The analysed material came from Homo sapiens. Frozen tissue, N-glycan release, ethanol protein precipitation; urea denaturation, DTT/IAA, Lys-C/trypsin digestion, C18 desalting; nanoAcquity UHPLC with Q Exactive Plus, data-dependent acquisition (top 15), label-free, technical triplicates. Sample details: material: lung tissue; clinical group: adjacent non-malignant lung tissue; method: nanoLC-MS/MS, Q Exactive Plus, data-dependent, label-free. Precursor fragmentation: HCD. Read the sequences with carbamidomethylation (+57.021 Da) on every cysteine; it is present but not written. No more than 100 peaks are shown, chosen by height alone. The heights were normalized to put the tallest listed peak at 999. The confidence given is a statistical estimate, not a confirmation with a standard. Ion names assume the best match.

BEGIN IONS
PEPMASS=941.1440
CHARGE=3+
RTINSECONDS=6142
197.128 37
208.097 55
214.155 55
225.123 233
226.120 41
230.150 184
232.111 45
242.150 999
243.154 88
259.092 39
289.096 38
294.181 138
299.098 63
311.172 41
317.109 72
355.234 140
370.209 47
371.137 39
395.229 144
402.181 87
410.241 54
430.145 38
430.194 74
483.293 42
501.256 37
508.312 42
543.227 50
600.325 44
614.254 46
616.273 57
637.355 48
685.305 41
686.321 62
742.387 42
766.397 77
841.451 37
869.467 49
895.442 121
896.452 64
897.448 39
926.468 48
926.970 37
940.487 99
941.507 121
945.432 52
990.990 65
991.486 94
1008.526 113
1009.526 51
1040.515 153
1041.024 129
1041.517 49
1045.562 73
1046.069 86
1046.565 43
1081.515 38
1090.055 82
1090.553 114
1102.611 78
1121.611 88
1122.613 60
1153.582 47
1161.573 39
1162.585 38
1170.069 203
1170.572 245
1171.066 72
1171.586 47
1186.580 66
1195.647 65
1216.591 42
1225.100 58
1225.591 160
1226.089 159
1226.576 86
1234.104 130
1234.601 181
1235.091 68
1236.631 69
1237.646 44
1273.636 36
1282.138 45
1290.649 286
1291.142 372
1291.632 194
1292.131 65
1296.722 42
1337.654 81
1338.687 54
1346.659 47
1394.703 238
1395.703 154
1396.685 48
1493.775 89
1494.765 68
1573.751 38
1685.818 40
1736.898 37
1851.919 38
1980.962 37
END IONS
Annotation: 294.181 y(2) +KF, 395.229 y(3) +T, 508.312 y(4) +I, 637.355 y(5) +E, 766.397 y(6) +E, 895.442 y(7) +E, 1008.526 y(8) +L, 1121.611 y(9) +L, 1236.631 y(10) +D, 1394.703 y(12) +GT, 1493.775 y(13) +V, 1736.898 y(15) +DK, 1851.919 y(16) +D, 926.468 y(16)++, 1980.962 y(17) +E, 990.990 y(17)++, 1040.515 y(18)++ +V, 1090.055 y(19)++ +V, 1170.069 y(20)++ +C, 1234.104 y(21)++ +Q, 1290.649 y(22)++ +I, 242.150 b(2) +LQ, 355.234 b(3) +I, 483.293 b(4) +Q, 742.387 b(6) +CV, 841.451 b(7) +V, 991.486 y(8)-NH3, 1225.100 y(21)-H2O++, 1225.591 y(21)-NH3++, 225.123 b(2)-NH3, 214.155 a(2), 230.150 int TK, 259.092 int EE, 289.096 int QC, 370.209 int QIQ, 402.181 int IQC, 243.154 b(2) M+1, 896.452 y(7) M+1, 897.448 y(7) M+2, 926.970 y(16)++ M+1, 1009.526 y(8) M+1, 1041.024 y(18)++ M+1, 1041.517 y(18)++ M+2, 1090.553 y(19)++ M+1, 1122.613 y(9) M+1, 1170.572 y(20)++ M+1, 1171.066 y(20)++ M+2, 1226.089 y(21)-NH3++ M+1, 1234.601 y(21)++ M+1, 1291.142 y(22)++ M+1, 1291.632 y(22)++ M+2, 1292.131 y(22)++ M+3, 1395.703 y(12) M+1
Putative peptide: LQIQCVVEDDKVGTDLLEEEITKF
How sure: 99%
Other contenders: n/a
Modifications: only the fixed ones | Formula: C123H201N29O44S | Monoisotopic mass: 2820.4103 Da | Precursor mass error: -0.0 ppm | Protein's organism: Homo sapiens